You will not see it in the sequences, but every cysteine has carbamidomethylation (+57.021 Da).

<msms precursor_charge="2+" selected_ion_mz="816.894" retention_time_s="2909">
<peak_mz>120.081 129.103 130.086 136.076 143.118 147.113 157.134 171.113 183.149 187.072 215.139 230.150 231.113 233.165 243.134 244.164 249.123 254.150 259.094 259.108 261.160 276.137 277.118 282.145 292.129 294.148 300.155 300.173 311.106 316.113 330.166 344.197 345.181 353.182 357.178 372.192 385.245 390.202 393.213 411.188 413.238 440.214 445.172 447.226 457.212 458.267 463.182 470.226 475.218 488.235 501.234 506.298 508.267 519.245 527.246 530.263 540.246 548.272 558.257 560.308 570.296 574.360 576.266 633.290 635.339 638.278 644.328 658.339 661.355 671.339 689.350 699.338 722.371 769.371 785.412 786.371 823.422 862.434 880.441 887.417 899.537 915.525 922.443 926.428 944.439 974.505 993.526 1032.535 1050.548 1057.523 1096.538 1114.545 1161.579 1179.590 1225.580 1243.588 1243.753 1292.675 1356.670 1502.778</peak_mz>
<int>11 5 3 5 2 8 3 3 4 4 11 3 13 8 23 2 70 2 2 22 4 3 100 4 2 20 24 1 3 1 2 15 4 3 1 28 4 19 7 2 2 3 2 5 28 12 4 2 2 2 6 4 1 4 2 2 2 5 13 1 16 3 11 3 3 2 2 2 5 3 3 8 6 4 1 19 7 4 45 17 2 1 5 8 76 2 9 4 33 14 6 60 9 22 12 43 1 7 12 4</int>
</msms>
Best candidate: EFIEGLGTSELYM(ox)K 99%
PTMs: oxidation on M13 | Molecular formula: C73H113N15O25S | Calculated mass: 1631.7753 Da | Bonds covered: 12 of 13 | Species: Synechocystis sp. | Observed mass: 1631.773 Da | Residues the ladder does not order: E1-F2
Fragment matches:
277.118  b2
944.439  y8
249.123  a2
1114.545  y10
880.441  y8-CH4SO
1243.588  y11
1050.548  y10-CH4SO
457.212  y3
372.192  b3-H2O
300.155  int IEG
243.134  int IE
259.108  b2-H2O
1179.590  y11-CH4SO
294.148  y2
786.371  y6
390.202  b3
887.417  y7
570.296  y4
1057.523  y9
558.257  b5-H2O
1356.670  y12
1225.580  y11-H2O
576.266  b5
120.081  imm(F)
215.139  int IE-CO
993.526  y9-CH4SO
147.113  y1
926.428  y8-H2O
699.338  y5
233.165  int FI-CO
823.422  y7-CH4SO
1292.675  y12-CH4SO
393.213  y3-CH4SO
501.234  b4-H2O
722.371  y6-CH4SO
1096.538  y10-H2O
447.226  int FIEG
136.076  imm(Y)
129.103  y1-H2O
548.272  a5
661.355  a6
506.298  y4-CH4SO
261.160  int FI
187.072  int EG
519.245  b4
282.145  int IEG-H2O
689.350  b6
635.339  y5-CH4SO
171.113  int GL
671.339  b6-H2O
230.150  y2-CH4SO
130.086  y1-NH3
311.106  int YM(ox)
276.137  y2-H2O
330.166  int SEL
143.118  int GL-CO
413.238  int IEGL
357.178  int EGLG

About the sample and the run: The sample originates from Synechocystis sp. PCC 6803 substr. GT-I. Recorded for this sample: strain: PCC 6803 substrain GT-I; material: cells; medium: BG-11; setting: turbidostat photobioreactor, artificial day-night light regime, 7% CO2. The digesting enzyme was trypsin. The spectra come from Q Exactive HF, and fragmentation was by HCD.